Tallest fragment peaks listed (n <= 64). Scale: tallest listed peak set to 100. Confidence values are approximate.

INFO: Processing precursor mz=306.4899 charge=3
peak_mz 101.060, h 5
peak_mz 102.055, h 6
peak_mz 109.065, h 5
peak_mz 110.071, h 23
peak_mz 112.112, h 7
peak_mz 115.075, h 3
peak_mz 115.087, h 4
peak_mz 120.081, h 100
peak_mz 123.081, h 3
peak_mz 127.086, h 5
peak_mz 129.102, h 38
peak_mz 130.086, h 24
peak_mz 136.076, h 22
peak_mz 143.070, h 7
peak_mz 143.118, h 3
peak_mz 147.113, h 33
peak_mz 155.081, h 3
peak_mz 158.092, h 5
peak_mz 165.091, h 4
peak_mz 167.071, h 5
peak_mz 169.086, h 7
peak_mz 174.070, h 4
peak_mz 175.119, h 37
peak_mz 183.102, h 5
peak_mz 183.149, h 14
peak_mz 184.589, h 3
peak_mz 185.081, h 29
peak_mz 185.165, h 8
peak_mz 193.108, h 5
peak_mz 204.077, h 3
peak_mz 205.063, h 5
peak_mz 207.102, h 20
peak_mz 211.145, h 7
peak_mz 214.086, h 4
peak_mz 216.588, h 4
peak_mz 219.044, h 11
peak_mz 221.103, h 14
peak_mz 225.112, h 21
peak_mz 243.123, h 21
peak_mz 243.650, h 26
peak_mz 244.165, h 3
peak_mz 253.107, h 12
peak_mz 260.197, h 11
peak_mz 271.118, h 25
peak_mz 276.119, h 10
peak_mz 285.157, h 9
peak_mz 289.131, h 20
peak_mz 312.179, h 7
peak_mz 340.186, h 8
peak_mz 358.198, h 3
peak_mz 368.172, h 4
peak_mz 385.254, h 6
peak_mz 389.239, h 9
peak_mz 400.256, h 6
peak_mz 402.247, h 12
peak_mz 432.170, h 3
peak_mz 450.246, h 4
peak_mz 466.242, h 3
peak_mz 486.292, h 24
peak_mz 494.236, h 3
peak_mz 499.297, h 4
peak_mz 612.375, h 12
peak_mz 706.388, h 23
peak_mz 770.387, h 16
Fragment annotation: 102.055 (imm. E), 110.071 (imm. H), 120.081 (imm. F), 129.102 (y1-H2O), 130.086 (y1-NH3), 147.113 (y1), 216.588 (b3++), 243.650 (y4++), 285.157 (p-CH4SO+++), 312.179 (y5++), 340.186 (internal PLE), 368.172 (b3-CH4SO), 389.239 (y3), 432.170 (b3), 486.292 (y4), 706.388 (y6-CH4SO), 770.387 (y6)
Candidate peptides:
  FM(+15.99)HPLEK (75%)
  RDC(+57.02)PELK (20%)
More than one sequence is compatible with the scan.

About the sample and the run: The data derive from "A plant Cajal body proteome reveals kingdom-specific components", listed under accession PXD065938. Sample source (organism): Nicotiana benthamiana. Conditions of this sample: material: leaf nuclear fractions and isolated Cajal bodies; extract: fluorescence-activated sorted nuclei and particles, crosslink reversed; method: label-free, Orbitrap Exploris 480, top20 HCD; pooled peak list. The protease here was trypsin. The software merged each recognised isotope cluster into one peak at charge 1.